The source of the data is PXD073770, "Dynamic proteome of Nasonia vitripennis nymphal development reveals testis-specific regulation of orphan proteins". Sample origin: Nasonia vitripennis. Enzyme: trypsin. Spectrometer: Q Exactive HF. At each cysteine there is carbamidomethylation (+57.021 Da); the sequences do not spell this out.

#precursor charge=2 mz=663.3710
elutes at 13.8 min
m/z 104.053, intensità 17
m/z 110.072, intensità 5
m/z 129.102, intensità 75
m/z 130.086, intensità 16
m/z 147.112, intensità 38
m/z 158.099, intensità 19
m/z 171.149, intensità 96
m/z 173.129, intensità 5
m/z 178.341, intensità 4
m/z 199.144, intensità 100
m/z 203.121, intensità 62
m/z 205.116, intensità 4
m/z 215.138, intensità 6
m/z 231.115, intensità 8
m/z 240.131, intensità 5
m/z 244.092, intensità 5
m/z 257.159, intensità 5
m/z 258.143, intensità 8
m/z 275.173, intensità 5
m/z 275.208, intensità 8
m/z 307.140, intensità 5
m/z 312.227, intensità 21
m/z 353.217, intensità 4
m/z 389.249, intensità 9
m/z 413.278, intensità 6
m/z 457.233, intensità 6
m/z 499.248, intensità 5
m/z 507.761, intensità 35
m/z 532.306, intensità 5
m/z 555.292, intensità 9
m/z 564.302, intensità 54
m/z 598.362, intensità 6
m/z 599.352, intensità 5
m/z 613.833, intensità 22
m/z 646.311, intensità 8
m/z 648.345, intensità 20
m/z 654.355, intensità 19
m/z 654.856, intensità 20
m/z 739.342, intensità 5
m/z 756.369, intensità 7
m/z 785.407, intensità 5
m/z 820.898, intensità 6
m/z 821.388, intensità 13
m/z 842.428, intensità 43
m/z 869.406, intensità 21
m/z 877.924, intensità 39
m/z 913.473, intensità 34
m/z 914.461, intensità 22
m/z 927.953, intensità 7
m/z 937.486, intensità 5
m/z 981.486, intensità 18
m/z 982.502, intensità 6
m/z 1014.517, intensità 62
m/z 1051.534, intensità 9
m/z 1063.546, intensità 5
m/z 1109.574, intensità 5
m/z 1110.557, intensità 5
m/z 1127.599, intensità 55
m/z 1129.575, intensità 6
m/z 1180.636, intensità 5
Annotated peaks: 199.144 (b2), 171.149 (a2), 129.102 (y1-H2O), 1014.517 (y9), 1127.599 (y10), 564.302 (y10 2+), 842.428 (y7), 147.112 (y1), 507.761 (y9 2+), 913.473 (y8), 613.833 (y11 2+), 312.227 (b3), 648.345 (y5), 654.856 (parent-NH3 2+), 654.355 (parent-H2O 2+), 130.086 (y1-NH3), 555.292 (y10-H2O 2+), 1051.534 (b10), 389.249 (y3), 275.208 (y2), 215.138 (internal LT), 457.233 (y8 2+), 413.278 (b4), 785.407 (y6), 1109.574 (y10-H2O), 499.248 (y9-NH3 2+), 110.072 (immonium H), 1110.557 (y10-NH3), 937.486 (b9)
ID: VVLTAGHCVNKK - 99%
PTMs: only the fixed ones
Molecular formula: C57H100N18O16S
Intensity explained: 70%
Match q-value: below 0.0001
Species: Nasonia vitripennis
Order taken from the database: C8-V9